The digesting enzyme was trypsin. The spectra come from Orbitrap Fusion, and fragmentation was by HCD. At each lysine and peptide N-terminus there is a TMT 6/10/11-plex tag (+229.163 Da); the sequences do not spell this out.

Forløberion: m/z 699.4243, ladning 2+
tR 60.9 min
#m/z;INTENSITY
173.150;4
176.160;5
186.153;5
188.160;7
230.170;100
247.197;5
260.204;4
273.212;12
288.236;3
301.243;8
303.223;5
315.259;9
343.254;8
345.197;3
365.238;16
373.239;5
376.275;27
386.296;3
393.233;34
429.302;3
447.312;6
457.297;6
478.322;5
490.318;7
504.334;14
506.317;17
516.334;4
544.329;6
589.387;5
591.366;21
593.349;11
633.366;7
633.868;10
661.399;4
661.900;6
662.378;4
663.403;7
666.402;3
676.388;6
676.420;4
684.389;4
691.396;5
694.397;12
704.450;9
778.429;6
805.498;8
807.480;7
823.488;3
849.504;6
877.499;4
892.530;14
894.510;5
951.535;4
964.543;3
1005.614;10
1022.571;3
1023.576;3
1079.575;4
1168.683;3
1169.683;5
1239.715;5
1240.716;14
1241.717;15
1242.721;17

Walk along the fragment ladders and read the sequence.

The 2+ precursor ion, m/z 699.4243, has neutral mass 1396.834 Da.

y series | from C-terminus | start H2O + H+ (19.018):
y1 376.275: +357.257 = K(+229.16)
y2 447.312: +71.037 = A
y3 504.334: +57.022 = G
y4 591.366: +87.032 = S
y5 704.450: +113.084 = L/I
y6 805.498: +101.048 = T
y7 892.530: +87.032 = S
y8 1005.614: +113.084 = L/I
Step from the last y ion to MH+: 392.23 = Y with the terminal +229.16

b ions: N-terminus first, starting mass one proton (1.007):
b1 393.233: +392.226 = Y with the terminal +229.16
b2 506.317: +113.084 = L/I
b3 593.349: +87.032 = S
b4 694.397: +101.048 = T
b5 807.480: +113.083 = L/I
b6 894.510: +87.030 = S
b7 951.535: +57.025 = G
b8 1022.571: +71.036 = A
MH+ minus water minus the last b ion: 357.26 = K(+229.16)

The peptide matched here is YLSTLSGAK; its mass is calculated as 1396.833 Da. The mass differences alone cannot distinguish L from I.

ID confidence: near certain, 99%
Peaks accounted for:
  230.17 whole tag
  365.24 a1
  376.28 y1
  393.23 b1
  429.30 y2-H2O
  447.31 y2
  478.32 a2
  504.33 y3
  506.32 b2
  591.37 y4
  593.35 b3
  666.40 a4
  676.39 b4-H2O
  694.40 b4
  704.45 y5
  805.50 y6
  807.48 b5
  892.53 y7
  894.51 b6
  951.54 b7
  1005.61 y8
  1022.57 b8
  1023.58 b8 M+1